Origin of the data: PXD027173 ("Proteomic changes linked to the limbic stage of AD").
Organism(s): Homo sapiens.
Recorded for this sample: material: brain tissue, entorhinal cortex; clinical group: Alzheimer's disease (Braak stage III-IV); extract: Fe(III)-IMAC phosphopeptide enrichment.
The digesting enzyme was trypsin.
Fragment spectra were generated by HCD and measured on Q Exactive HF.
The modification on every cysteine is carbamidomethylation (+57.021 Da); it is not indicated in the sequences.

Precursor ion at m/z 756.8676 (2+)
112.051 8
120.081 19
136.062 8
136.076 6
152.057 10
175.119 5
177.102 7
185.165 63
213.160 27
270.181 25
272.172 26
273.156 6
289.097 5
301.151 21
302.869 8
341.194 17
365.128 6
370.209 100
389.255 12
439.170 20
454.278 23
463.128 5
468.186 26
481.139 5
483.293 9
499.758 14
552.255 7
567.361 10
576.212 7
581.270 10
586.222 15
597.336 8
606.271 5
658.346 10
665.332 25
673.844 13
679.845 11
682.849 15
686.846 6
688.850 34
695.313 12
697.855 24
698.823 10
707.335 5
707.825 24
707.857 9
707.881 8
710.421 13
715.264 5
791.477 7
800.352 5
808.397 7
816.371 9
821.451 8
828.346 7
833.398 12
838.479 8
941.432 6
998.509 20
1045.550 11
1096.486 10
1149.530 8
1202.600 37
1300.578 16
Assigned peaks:
| m/z | ion |
|---|---|
| 468.186 | y4+ |
| 581.270 | y5+ |
| 695.313 | y6+ |
| 808.397 | y7+ |
| 1096.486 | y9+ |
| 1300.578 | y11+ |
| 707.335 | y12++ |
| 213.160 | b2+ |
| 270.181 | b3+ |
| 1045.550 | b9+ |
| 273.156 | y3-H3PO4+ |
| 370.209 | y4-H3PO4+ |
| 483.293 | y5-H3PO4+ |
| 597.336 | y6-H3PO4+ |
| 710.421 | y7-H3PO4+ |
| 838.479 | y8-H3PO4+ |
| 998.509 | y9-H3PO4+ |
| 499.758 | y9-H3PO4++ |
| 1202.600 | y11-H3PO4+ |
| 658.346 | y12-H3PO4++ |
| 698.823 | y12-NH3++ |
| 185.165 | a2+ |
| 707.881 | p-H3PO4++ |
| 289.097 | int CQ |
| 365.128 | int GFC |
| 120.081 | Imm-F |
Assignment: VLGFCQLNLPS(ph)GK (confidence 99%)
PTMs: phosphorylation on S11; Calculated monoisotopic mass: 1511.7208 Da; Backbone bonds with an ion: 8 of 12; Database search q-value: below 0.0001; Taxon: Homo sapiens; Neutral mass: 1511.721 Da; Order taken from the database: C5-Q6, P10-K13